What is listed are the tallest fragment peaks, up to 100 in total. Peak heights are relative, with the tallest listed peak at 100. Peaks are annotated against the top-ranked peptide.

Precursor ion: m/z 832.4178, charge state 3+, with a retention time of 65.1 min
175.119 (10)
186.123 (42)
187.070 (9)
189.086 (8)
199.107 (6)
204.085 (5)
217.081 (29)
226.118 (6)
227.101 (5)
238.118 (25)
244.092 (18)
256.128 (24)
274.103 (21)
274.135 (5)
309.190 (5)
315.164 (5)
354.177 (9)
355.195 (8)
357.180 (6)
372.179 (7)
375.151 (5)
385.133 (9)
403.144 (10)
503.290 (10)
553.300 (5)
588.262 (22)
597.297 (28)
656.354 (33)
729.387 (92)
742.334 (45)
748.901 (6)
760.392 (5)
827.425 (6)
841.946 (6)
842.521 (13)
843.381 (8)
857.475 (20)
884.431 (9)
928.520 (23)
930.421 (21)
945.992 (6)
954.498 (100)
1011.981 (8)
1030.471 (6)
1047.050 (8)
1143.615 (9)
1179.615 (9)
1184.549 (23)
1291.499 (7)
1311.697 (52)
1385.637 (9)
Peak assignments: y1 +R (175.119) | y4 +SQL (503.290) | y6 +PE (729.387) | y7 +K (857.475) | y8 +A (928.520) | y10 +SQ (1143.615) | y12 +PA (1311.697) | y12²⁺ (656.354) | y14²⁺ +GK (748.901) | y16²⁺ +GE (841.946) | y18²⁺ +PQ (954.498) | y20²⁺ +GK (1047.050) | y22³⁺ +GE (760.392) | b2 +SE (217.081) | b3 +G (274.103) | b4 +E (403.144) | b6 +GK (588.262) | b12 (1184.549) | y18-NH3²⁺ (945.992) | b4-H2O (385.133) | a2 (189.086) | a4 (375.151) | int. GK (186.123) | int. EG (187.070) | int. PE-CO (199.107) | int. PQ (226.118) | int. PE (227.101) | int. PAS-H2O (238.118) | int. GEG (244.092) | int. PAS (256.128) | int. EGK (315.164) | int. KPE (355.195) | int. PQGEGK (597.297)
Sequences that fit:
#1 SEGEGKPQGEGKPASQAKPESQLR (prob. 99%)
Calculated mass: 2494.2412 Da; Share of listed intensity explained: 79%; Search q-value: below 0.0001; Neutral mass: 2494.232 Da; Order not fixed by the main ion series: S1-E2, G5-K6, P7-Q8, G9-E10, G11-K12, P13-A14, S15-Q16, P19-E20, S21-L23

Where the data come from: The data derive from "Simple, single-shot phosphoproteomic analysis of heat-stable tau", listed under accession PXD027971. Species in the dataset: Macaca mulatta and Rattus norvegicus. Sample details: material: dorsolateral prefrontal cortex; time: 25.3 years of age; age group: aged; extract: heat-stable fraction, total lysate (unenriched). Protein cleavage by trypsin. Which instrument? Q Exactive.